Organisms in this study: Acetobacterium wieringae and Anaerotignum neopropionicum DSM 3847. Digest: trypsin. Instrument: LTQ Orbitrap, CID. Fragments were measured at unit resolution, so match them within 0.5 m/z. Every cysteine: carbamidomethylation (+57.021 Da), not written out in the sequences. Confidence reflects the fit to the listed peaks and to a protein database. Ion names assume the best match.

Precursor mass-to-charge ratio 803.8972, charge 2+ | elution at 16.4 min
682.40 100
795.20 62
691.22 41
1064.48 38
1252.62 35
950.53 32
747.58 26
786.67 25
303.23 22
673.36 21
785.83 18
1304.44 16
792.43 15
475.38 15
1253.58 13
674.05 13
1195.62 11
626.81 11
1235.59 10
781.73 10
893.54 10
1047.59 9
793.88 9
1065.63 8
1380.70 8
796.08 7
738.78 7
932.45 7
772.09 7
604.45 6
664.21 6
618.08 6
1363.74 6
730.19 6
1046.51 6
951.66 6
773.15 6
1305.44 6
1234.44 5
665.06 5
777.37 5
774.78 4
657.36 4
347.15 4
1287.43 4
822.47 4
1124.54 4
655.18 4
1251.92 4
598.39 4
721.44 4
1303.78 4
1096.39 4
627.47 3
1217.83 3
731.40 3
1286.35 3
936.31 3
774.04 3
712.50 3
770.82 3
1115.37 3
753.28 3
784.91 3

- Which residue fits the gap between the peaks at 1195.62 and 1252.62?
  Measured gap 57.00 versus residue mass 57.02: a match to glycine (G).

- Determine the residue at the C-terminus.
  Lysine (K).

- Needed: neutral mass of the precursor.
  1605.780 Da, from (m/z − 1.00728) × 2.

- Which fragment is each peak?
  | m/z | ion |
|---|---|
| 303.23 | y2 +RK |
| 475.38 | y4 +GD |
| 604.45 | y5 +E |
| 792.43 | y7 +TS |
| 893.54 | y8 +T |
| 950.53 | y9 +G |
| 1064.48 | y10 +N |
| 1195.62 | y11 +M |
| 598.39 | y11^2+ |
| 1252.62 | y12 +G |
| 626.81 | y12^2+ |
| 1380.70 | y13 +Q |
| 747.58 | y14^2+ +L |
| 657.36 | b6 |
| 673.36 | y6-H2O |
| 932.45 | y9-H2O |
| 1046.51 | y10-H2O |
| 1047.59 | y10-NH3 |
| 1235.59 | y12-NH3 |
| 1363.74 | y13-NH3 |
| 691.22 | y6 or y13^2+ |
| 795.20 | prec-H2O^2+ |
| 951.66 | y9 isotope |
| 1065.63 | y10 isotope |
| 1253.58 | y12 isotope |

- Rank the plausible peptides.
  ILQGMNGTTSEGDRK, probability 99%

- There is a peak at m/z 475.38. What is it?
  m/z 475.38 is assigned as y4, that is, the last 4 residues (GDRK), charge 1+.

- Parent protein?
  Flagellin N-terminal domain-containing protein (FXB42_08720, A0A5D0WQ52, Acetobacterium wieringae), residues 94 to 108.

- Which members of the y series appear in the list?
  y2, y4, y5, y7, y8, y9, y10, y11, y12, y13 and y14.

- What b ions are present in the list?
  b6.